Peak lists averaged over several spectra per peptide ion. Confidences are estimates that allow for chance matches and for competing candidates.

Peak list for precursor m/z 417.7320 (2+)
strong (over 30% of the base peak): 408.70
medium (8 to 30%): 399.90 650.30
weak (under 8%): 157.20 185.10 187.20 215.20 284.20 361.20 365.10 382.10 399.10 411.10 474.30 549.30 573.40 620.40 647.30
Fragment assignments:
  361.20 y3 +VDK
  650.30 y6 +TTS
  185.10 b2 +AL
  474.30 b5 +TTS
  573.40 b6 +V
  408.70 precursor-18^2
Match: ALTTSVDK - very strong
Modified residues: none
Chemical formula: C35H63N9O14
Share of listed intensity explained: 78%
Bond coverage: 3 of 7
From protein: Phosphatidylethanolamine N-methyltransferase (cho2, O74787)
Protein positions: 628-635
Taxon: Schizosaccharomyces pombe

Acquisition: Species sampled: Schizosaccharomyces pombe. For these spectra the fragmentation method was CID. The fragment scans are low resolution (about ±0.5 m/z).